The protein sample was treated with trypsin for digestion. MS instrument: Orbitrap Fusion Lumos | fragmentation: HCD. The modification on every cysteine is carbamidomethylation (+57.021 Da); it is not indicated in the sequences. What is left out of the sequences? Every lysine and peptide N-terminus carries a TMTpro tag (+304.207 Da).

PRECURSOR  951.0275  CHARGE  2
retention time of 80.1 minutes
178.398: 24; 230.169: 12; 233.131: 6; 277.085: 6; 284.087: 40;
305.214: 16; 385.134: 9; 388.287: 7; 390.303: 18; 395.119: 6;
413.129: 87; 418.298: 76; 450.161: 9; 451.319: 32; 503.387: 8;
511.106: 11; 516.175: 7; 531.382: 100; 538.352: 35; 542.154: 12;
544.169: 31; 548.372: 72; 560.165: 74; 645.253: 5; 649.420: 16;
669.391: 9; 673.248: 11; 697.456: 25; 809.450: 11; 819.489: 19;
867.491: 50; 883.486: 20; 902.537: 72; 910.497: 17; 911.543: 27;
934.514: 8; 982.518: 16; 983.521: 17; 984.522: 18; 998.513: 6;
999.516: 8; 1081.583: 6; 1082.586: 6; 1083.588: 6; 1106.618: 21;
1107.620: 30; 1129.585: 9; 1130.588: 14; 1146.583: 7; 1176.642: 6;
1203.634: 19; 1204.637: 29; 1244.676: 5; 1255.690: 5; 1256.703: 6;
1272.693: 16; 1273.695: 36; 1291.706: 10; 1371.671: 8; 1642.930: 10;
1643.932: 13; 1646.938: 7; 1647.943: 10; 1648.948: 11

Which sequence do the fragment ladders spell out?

Taking the precursor at m/z 951.0275 with its charge of 2+, we get a neutral mass of 1900.040 Da.

From the C-terminus, the y series, with water plus one proton (19.018) as its origin:
y1 451.319: +432.301 = K(+304.21)
y2 548.372: +97.053 = P
y3 649.420: +101.048 = T
y4 809.450: +160.030 = C(+57.02)
y5 910.497: +101.047 = T
y7 1106.618: +196.121 = a gap that may be P + V (this step gives no order)
Last y ion to MH+: 794.43 = a gap, left open

b fragments, read from the N-terminus, starting with one proton (1.007):
b1 418.298: +417.291 = L/I with the terminal +304.21
b2 531.382: +113.084 = L/I

The complement of y 1106.618 lies 264.06 from b 531.382: a gap, left open

The steps fix LL<264.06><196.121>TCTPK, where a mass stands for residues that they leave open. L stands for leucine or isoleucine, which have the same mass.

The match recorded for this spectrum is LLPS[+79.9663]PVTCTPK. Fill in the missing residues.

Gap 264.06 -> PS[+79.9663] (264.051)
Gap 196.121 -> PV (196.121)
The whole peptide comes to 1900.039 Da, against 1900.040 measured.

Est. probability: 99%
Identified fragments:
whole tag 305.214
a(1) 390.303
b(1) 418.298
y(1) 451.319
a(2) 503.387
b(2) 531.382
y(2) 548.372
y(3) 649.420
b(4)-98 697.456
y(4) 809.450
y(5) 910.497
y(7) 1106.618
y(9)-98 1272.693